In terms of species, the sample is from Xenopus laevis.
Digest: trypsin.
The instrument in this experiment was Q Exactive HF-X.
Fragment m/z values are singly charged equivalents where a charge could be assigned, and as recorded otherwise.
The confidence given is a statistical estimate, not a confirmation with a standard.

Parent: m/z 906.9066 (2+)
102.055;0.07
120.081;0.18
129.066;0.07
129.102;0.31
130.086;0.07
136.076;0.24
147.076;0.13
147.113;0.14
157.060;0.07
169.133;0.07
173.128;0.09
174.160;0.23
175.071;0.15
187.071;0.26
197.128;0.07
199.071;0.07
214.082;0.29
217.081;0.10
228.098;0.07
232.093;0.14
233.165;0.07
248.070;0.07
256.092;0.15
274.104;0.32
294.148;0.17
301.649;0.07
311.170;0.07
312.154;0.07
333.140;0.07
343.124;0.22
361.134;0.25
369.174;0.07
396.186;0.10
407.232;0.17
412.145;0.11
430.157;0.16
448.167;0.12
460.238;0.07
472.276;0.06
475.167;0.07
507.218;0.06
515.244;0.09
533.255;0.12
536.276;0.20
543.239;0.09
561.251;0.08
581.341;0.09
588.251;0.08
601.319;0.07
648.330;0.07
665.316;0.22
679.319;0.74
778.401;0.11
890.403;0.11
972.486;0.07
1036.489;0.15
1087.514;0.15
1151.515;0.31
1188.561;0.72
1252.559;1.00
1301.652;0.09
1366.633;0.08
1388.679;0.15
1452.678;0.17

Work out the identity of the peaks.
- y1, 147.11
- y2, 294.15
- y3, 407.23
- y4, 536.28
- y5, 665.32
- y6, 778.40
- y8, 1036.49
- y9, 1151.52
- y10, 1252.56
- y12, 1452.68
- b2, 175.07
- b3, 232.09
- b4, 361.13
- b5, 448.17
- b6, 561.25
- y1-H2O, 129.10
- y1-NH3, 130.09
- y4-CH4SO, 472.28
- y5-CH4SO, 601.32
- y8-CH4SO, 972.49
- y9-CH4SO, 1087.51
- y10-CH4SO, 1188.56
- y11-CH4SO, 1301.65
- y12-CH4SO, 1388.68
- b2-H2O, 157.06
- b3-H2O, 214.08
- b4-H2O, 343.12
- b5-H2O, 430.16
- b6-H2O, 543.24
- a2, 147.08
- a4, 333.14
- a6, 533.26
- internal GE, 187.07
- internal ES-H2O, 199.07
- internal ES, 217.08
- internal SGE-H2O, 256.09
- internal SGE, 274.10
- internal TDEE, 475.17
- imm E, 102.06

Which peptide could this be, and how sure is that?
- SSGESITDEEIEELM[Oxidation]K | 0.99

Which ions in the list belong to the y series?
y1, y2, y3, y4, y5, y6, y8, y9, y10 and y12.

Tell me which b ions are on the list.
b2, b3, b4, b5 and b6.